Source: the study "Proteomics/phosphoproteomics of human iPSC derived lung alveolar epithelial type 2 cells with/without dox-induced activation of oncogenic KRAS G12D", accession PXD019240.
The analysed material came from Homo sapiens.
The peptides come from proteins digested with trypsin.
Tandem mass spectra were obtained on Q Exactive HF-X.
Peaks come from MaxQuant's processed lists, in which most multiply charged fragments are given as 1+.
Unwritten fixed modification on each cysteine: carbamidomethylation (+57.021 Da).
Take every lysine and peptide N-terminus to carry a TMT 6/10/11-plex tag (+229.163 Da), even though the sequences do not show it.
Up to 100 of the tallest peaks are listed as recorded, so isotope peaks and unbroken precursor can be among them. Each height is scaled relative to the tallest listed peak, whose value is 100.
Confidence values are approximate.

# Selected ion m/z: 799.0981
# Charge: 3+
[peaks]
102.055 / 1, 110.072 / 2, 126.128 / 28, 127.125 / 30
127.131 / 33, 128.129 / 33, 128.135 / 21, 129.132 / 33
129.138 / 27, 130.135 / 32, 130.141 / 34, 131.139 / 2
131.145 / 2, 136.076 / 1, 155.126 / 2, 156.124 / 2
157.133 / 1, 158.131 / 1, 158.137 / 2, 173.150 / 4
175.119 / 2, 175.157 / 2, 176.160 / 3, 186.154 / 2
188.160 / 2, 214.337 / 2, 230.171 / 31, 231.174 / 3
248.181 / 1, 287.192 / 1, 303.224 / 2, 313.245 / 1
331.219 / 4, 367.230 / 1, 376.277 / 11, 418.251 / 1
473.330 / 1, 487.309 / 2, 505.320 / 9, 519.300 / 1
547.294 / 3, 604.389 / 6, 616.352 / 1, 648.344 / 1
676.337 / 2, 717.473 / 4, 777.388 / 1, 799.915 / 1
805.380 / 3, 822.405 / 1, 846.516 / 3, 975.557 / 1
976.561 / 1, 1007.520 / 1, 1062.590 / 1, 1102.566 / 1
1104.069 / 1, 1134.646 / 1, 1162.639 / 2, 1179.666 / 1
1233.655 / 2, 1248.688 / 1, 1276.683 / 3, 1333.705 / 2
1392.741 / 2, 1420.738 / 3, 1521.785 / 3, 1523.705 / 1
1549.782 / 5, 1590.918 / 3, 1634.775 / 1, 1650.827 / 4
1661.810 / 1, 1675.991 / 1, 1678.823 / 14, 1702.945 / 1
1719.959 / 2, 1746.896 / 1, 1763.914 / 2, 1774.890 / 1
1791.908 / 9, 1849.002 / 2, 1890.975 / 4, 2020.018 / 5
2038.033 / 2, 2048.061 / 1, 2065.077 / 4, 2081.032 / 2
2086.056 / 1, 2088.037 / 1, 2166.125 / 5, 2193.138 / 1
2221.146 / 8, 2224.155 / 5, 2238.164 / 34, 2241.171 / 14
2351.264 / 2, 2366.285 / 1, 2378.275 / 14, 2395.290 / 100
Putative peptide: TSEEEKNGSEELVEK
Estimated probability: 0.99
Mods: only the fixed ones
Chemical formula: C93[13C]12H174N21[15N]3O38
Calculated monoisotopic mass: 2394.2734 Da
Precursor error: -0.4 ppm
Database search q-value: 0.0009
Species: Homo sapiens
Neutral mass: 2394.272 Da
Order taken from the database: none
Marked peaks: y1 +K (376.277), y2 +E (505.320), y3 +V (604.389), y4 +L (717.473), y5 +E (846.516), y6 +E (975.557), y7 +S (1062.590), y9 +NG (1233.655), y10 +K (1590.918), y11 +E (1719.959), y12 +E (1849.002), y14 +SE (2065.077), b1 +T (331.219), b2 +S (418.251), b3 +E (547.294), b4 +E (676.337), b5 +E (805.380), b6 +K (1162.639), b7 +N (1276.683), b8 +G (1333.705), b9 +S (1420.738), b10 +E (1549.782), b11 +E (1678.823), b12 +L (1791.908), b13 +V (1890.975), b14 +E (2020.018), y2-H2O (487.309), y11-NH3 (1702.945), y14-NH3 (2048.061), b11-NH3 (1661.810), b12-NH3 (1774.890), a1 (303.224), a3 (519.300), a4 (648.344), a5 (777.388), a6 (1134.646), a7 (1248.688), a9 (1392.741), a10 (1521.785), a11 (1650.827), a12 (1763.914), prec (2395.290), internal EEK (616.352), imm(E) (102.055), intact tag (230.171), reporter ion (126.128), reporter ion (127.125), reporter ion (127.131), reporter ion (128.129), reporter ion (128.135), reporter ion (129.132), reporter ion (129.138), reporter ion (130.135), reporter ion (130.141), reporter ion (131.139), reporter ion (131.145), intact tag M+1 (231.174), y6 M+1 (976.561)